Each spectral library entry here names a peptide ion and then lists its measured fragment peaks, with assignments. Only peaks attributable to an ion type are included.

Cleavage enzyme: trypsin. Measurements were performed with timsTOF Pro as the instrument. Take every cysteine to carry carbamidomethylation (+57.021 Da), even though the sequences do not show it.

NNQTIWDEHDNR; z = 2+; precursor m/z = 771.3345
289.157 (19) y2
340.121 (14) b3-NH3
357.146 (20) b3
404.181 (8) y3
440.182 (41) b4-H2O
441.172 (14) b4-NH3
458.197 (43) b4
486.201 (11) y7++
541.244 (39) y4
553.265 (19) b5-H2O
571.282 (23) b5
648.781 (24) y10-NH3++
652.268 (15) y5-H2O
670.280 (20) y5
705.798 (12) y11-NH3++
714.310 (14) y11++
740.324 (11) b6-NH3
762.318 (25) p-H2O++
762.822 (60) p-NH3++
785.308 (56) y6
971.389 (100) y7
1084.469 (43) y8
1185.521 (17) y9
Confidence: 99%

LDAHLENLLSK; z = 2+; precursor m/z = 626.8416
234.141 (20) y2
357.173 (33) int LEN
409.213 (27) a4
437.204 (24) b4
477.269 (32) y8++
512.783 (15) y9++
522.298 (5) a5
550.288 (20) b5
570.304 (9) y10++
574.344 (7) y5
661.315 (7) b6-H2O
679.325 (18) b6
685.371 (8) y6-H2O
686.366 (7) y6-NH3
703.389 (54) y6
793.376 (80) b7
816.476 (41) y7
888.448 (6) b8-H2O
906.455 (100) b8
953.521 (19) y8
1007.556 (8) y9-NH3
Confidence: 99%